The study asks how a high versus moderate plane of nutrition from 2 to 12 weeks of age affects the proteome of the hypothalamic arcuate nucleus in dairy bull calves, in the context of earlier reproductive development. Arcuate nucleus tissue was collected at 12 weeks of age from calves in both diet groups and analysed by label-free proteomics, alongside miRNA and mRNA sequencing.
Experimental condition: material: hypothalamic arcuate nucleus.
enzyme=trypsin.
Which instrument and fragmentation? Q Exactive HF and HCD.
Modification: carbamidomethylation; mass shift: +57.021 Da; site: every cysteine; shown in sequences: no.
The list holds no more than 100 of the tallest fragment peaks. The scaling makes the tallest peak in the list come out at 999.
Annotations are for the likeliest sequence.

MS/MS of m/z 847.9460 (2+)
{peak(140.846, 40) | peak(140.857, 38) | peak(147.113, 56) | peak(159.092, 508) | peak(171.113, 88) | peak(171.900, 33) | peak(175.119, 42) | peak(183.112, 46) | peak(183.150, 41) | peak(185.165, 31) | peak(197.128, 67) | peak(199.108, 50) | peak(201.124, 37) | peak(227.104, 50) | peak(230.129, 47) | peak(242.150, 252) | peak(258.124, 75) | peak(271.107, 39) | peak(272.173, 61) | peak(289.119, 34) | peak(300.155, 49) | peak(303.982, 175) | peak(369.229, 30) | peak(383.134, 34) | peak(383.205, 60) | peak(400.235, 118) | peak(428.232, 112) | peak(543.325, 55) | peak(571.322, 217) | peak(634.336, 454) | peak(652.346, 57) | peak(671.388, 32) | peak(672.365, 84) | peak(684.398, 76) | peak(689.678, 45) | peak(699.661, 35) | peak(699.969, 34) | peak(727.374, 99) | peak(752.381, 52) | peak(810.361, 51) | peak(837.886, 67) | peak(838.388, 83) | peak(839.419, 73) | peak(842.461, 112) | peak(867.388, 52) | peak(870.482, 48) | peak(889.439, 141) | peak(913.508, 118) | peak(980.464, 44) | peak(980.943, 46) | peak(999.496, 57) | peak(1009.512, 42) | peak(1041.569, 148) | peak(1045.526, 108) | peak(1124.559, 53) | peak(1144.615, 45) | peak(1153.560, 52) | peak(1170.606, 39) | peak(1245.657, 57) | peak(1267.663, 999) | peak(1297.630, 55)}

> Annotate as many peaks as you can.
- y1, 175.12
- y2, 272.17
- y5, 543.33
- y6, 672.37
- y9, 913.51
- y11, 1041.57
- y12, 1170.61
- y13, 1267.66
- y13++, 634.34
- y14++, 727.37
- b2, 171.11
- b3, 242.15
- b4, 428.23
- a4, 400.24
- PE-CO internal, 199.11
- PE internal, 227.10
- AW-CO internal, 230.13
- AW internal, 258.12
- GLE internal, 300.16
- immonium W, 159.09

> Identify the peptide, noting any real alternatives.
1. GLAWPEGAAGLEGTLPR [99%]

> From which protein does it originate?
BAI1 associated protein 3 (BAIAP3, A0AAA9TLY5), residues 788 to 804.

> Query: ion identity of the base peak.
What appears at m/z 1267.663 is y13, namely the last 13 residues (PEGAAGLEGTLPR), charge 1+.